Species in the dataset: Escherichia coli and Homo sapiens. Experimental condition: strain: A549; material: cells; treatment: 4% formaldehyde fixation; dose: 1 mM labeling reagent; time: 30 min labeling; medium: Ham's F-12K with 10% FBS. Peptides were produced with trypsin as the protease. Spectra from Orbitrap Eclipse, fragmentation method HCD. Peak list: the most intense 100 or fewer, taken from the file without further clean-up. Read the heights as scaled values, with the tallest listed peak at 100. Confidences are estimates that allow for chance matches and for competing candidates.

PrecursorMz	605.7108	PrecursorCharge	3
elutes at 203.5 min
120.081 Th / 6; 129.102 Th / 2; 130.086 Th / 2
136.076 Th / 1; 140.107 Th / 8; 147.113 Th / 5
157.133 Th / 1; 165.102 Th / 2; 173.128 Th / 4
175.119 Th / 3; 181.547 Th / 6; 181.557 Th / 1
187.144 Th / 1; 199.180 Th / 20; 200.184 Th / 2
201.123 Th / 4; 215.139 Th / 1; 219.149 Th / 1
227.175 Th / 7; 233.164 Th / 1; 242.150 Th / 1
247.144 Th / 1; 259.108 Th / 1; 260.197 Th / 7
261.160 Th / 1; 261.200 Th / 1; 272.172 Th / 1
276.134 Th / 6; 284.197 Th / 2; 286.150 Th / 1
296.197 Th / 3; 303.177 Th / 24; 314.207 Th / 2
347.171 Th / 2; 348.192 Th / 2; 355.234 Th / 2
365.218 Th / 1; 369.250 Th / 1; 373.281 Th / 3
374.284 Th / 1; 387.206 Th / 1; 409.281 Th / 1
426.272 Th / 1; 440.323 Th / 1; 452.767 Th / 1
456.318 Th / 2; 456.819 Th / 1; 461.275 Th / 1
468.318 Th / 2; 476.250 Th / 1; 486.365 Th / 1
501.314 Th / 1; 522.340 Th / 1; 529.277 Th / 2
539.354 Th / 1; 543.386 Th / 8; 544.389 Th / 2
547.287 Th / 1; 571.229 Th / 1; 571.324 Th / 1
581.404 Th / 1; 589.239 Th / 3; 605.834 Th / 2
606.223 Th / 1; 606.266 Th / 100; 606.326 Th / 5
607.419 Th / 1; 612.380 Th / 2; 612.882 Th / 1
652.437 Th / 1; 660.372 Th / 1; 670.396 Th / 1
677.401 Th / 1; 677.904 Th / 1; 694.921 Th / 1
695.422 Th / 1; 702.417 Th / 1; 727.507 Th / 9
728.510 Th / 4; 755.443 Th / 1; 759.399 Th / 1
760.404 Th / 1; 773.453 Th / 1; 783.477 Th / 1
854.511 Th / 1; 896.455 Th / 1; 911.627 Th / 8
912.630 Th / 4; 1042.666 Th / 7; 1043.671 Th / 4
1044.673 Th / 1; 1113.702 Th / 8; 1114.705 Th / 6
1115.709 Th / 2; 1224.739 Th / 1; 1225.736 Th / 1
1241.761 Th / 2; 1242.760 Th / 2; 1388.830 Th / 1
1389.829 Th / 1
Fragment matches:
- 120.081: immonium F
- 129.102: y1-18
- 130.086: y1-17
- 147.113: y1
- 173.128: internal IS-28
- 187.144: y3^2
- 199.180: a2
- 200.184: a2+i
- 201.123: internal IS
- 227.175: b2
- 233.164: internal LF-28
- 242.150: internal K(+56.03)G
- 260.197: y2
- 261.160: internal LF
- 261.200: y2+i
- 276.134: internal FQ
- 284.197: internal GLI
- 296.197: b3-18
- 314.207: b3
- 347.171: internal FQA
- 348.192: internal SLF
- 355.234: internal K(+56.03)GL
- 369.250: internal K(+56.03)K(+56.03)
- 373.281: y3
- 374.284: y3+i
- 387.206: internal AMK(+56.03)
- 409.281: b4-18
- 426.272: internal K(+56.03)K(+56.03)G
- 456.318: y7^2
- 456.819: y7^2+i
- 461.275: internal ISLF
- 468.318: internal K(+56.03)GLI
- 476.250: internal SLFQ
- 486.365: y4
- 539.354: internal K(+56.03)K(+56.03)GL
- 543.386: y5
- 544.389: y5+i
- 571.324: internal AMK(+56.03)K(+56.03)
- 694.921: y11^2
- 695.422: y11^2+i
- 702.417: b6
- 727.507: y6
- 728.510: y6+i
- 755.443: b7-18
- 773.453: b7
- 911.627: y7
- 912.630: y7+i
- 1042.666: y8
- 1043.671: y8+i
- 1044.673: y8+2i
- 1113.702: y9
- 1114.705: y9+i
- 1115.709: y9+2i
- 1224.739: y10-17
- 1225.736: y10-17+i
- 1241.761: y10
- 1242.760: y10+i
- 1388.830: y11
- 1389.829: y11+i
Ranking:
* LISLFQAMK(+56.03)K(+56.03)GLILK (90%)
Calculated monoisotopic mass: 1814.1103 Da
Explained intensity: 49%
Source protein: Plectin (PLEC, Q15149)
Position in protein: 4159-4173
Measured neutral mass: 1814.111 Da
Order not fixed by the main ion series: none